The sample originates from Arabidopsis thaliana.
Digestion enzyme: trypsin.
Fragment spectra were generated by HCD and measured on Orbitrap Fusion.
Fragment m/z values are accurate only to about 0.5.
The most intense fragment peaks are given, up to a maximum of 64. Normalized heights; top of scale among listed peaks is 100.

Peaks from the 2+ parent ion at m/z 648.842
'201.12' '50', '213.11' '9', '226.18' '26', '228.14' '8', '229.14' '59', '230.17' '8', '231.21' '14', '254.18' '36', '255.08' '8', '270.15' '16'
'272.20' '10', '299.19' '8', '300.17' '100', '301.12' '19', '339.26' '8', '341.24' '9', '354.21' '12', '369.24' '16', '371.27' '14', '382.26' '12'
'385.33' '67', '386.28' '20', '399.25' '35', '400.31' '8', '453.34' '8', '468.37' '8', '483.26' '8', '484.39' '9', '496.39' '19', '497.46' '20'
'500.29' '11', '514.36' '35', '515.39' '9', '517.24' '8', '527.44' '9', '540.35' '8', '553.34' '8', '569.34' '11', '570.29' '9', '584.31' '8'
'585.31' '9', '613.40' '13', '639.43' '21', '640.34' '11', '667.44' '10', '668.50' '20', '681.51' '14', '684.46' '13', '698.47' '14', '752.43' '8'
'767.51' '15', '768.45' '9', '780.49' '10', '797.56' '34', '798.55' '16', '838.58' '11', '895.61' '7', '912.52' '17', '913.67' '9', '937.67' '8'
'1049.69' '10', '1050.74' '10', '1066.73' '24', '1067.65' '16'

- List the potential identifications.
  * DIAVQGNVDPGVL, very high, 99%

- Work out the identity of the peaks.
  a2+ 201.12
b2+ 229.14
y2+ 231.21
a3+ 272.20
b3+ 300.17
a4+ 371.27
y4+ 385.33
y4+ M+1 386.28
b4+ 399.25
b4+ M+1 400.31
y5-NH3+ 483.26
y5+ 500.29
b5+ 527.44
b6+ 584.31
b7+ 698.47
y8-H2O+ 752.43
b8-NH3+ 780.49
b8+ 797.56
b8+ M+1 798.55
b9-NH3+ 895.61
b9+ 912.52
b9+ M+1 913.67
b11+ 1066.73
b11+ M+1 1067.65

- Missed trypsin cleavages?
  It has none.